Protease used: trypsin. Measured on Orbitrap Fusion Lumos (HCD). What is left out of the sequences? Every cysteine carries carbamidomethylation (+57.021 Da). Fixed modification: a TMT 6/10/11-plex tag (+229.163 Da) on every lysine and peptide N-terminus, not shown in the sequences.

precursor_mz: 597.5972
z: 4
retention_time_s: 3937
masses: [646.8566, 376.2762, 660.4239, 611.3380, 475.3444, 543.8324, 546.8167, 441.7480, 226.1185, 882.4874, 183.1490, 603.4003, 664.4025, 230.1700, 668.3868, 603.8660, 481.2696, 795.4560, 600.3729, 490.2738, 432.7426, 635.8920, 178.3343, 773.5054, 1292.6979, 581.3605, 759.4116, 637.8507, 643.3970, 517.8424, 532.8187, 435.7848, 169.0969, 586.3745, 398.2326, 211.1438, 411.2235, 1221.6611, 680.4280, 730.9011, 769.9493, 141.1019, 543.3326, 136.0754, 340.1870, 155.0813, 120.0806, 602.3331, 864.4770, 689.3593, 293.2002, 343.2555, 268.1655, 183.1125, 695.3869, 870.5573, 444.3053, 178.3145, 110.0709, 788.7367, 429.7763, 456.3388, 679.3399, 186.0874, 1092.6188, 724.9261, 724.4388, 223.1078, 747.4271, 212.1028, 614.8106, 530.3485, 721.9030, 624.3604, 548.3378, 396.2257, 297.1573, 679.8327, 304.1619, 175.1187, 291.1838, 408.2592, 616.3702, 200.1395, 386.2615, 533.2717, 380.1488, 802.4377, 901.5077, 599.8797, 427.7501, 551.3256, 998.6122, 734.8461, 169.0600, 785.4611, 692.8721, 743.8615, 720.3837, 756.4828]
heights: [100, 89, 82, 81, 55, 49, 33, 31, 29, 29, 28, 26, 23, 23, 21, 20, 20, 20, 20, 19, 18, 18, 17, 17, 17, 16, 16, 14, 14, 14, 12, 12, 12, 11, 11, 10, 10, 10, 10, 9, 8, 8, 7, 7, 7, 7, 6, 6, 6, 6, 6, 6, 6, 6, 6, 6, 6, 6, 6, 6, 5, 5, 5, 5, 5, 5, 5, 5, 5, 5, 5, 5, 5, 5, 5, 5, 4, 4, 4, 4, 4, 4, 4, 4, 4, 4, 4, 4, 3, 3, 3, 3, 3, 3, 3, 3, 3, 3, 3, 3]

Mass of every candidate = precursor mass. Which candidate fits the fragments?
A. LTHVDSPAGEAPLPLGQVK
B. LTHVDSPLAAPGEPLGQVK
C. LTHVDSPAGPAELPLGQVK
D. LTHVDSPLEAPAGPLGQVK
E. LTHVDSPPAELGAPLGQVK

It's D: LTHVDSPLEAPAGPLGQVK. Per candidate, the matched b and y ions number 19 for A, 21 for B, 19 for C, 29 for D and 21 for E.

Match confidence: firm
Peak identities:
110.07,immonium H
141.10,internal AP-CO
155.08,internal GP
169.10,internal AP
183.15,internal PL-CO
186.09,internal GQ
211.14,internal PL
226.12,internal PAG
230.17,cleaved tag
268.17,internal GPL
291.18,b3^2+
297.16,internal APAG
340.19,internal PLE
343.26,b1
376.28,y1
396.23,internal PLGQ
398.23,b5^2+
411.22,internal PLEA
432.74,b6-H2O^2+
435.78,y6^2+
441.75,b6^2+
444.31,b2
475.34,y2
481.27,b7-H2O^2+
490.27,b7^2+
546.82,b8^2+
548.34,y9^2+
581.36,b3
586.37,y3-NH3
602.33,b9-H2O^2+
603.40,y3
611.34,b9^2+
637.85,b10-H2O^2+
643.40,y4-NH3
646.86,b10^2+
660.42,y4
680.43,b4
695.39,b11^2+
721.90,b12-H2O^2+
730.90,b12^2+
756.48,y5-NH3
759.41,b13^2+
773.51,y5
795.46,b5
864.48,b15^2+
870.56,y6
882.49,b6
998.61,y8
1092.62,b8
1221.66,b9
1292.70,b10